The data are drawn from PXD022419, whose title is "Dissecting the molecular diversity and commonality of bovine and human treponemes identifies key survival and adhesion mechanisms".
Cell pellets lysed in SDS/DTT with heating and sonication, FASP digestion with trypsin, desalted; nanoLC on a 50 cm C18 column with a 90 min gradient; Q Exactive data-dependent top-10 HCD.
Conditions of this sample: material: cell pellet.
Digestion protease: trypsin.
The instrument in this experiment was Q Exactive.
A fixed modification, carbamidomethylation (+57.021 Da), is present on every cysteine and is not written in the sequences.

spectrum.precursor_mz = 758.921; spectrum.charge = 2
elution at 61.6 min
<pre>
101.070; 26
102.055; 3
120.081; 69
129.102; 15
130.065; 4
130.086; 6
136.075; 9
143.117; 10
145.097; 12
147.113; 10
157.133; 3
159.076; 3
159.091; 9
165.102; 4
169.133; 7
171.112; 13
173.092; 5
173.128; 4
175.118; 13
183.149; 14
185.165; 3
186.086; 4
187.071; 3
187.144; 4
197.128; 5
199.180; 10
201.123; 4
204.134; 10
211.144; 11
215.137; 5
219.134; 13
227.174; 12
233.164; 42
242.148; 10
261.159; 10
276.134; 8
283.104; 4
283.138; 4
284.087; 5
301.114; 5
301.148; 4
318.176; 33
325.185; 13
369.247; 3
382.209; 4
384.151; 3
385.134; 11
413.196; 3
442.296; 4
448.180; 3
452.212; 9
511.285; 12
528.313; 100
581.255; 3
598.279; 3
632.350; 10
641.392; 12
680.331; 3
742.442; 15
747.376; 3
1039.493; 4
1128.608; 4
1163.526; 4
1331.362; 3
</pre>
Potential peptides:
* LFQGDTITLPINGK [99%]
Modifications: none | Chemical formula: C69H113N17O21 | Calculated monoisotopic mass: 1515.8297 Da | Explained intensity: 65% | Backbone bonds with an ion: 7 of 13 | From protein: HTH cro/C1-type domain-containing protein (HMPREF9195_02266, A0AA87TE20)
Peak assignments:
147.113,y1
204.134,y2
318.176,y3
528.313,y5
641.392,y6
742.442,y7
261.159,b2
129.102,y1-H2O
130.086,y1-NH3
301.148,y3-NH3
511.285,y5-NH3
233.164,a2
183.149,int(LP-CO)
186.086,int(QG)
187.144,int(TI-CO)
197.128,int(TI-H2O)
211.144,int(LP)
215.137,int(TI)
276.134,int(FQ)
301.114,int(QGD)
325.185,int(PIN)
382.209,int(PING)
448.180,int(FQGD)
101.070,Q immonium
120.081,F immonium